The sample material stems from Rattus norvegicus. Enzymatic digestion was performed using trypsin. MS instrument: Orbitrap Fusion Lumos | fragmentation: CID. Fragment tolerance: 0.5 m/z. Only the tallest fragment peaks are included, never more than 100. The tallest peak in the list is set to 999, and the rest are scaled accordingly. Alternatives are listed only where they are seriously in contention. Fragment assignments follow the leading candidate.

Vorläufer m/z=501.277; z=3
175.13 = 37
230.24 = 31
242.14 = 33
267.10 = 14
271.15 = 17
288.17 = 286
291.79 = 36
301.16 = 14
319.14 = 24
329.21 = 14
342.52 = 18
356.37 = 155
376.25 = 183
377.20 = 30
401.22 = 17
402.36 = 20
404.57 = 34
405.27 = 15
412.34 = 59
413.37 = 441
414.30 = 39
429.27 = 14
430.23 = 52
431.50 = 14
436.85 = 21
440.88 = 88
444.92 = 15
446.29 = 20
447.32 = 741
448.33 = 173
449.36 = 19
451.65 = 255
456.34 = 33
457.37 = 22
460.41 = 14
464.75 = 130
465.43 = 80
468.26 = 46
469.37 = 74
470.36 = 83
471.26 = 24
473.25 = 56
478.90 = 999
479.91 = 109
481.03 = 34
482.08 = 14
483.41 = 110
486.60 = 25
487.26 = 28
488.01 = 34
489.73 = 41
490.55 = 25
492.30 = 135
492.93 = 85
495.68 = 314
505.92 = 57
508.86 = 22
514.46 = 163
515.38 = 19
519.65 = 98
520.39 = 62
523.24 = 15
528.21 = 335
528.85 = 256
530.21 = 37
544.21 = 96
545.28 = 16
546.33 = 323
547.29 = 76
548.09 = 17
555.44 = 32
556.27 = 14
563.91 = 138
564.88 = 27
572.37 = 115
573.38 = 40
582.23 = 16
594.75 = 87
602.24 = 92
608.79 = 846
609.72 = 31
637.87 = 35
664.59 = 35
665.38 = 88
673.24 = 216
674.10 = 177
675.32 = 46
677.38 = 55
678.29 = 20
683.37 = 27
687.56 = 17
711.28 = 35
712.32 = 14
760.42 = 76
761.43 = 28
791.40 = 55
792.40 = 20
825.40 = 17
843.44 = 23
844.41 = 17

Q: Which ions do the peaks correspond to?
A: 376.25 y1 | 447.32 y2 | 546.33 y3 | 677.38 y4 | 791.40 y5 | 468.26 b2 | 711.28 b4 | 356.37 b4^2 | 413.37 b5^2 | 478.90 b6^2 | 528.21 b7^2 | 563.91 b8^2 | 495.68 prec-18^3 | 377.20 y1 M+1 | 448.33 y2 M+1 | 547.29 y3 M+1 | 678.29 y4 M+1 | 712.32 b4 M+1 | 792.40 y5 M+1

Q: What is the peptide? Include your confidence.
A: [TMT6plex]-THNENMVAK[TMT6plex]
Conf.: 0.99
Close rivals: n/a

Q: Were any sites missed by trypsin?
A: No missed cleavages.

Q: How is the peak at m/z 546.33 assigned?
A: m/z 546.33: y3, the last 3 residues (VAK), charge 1+.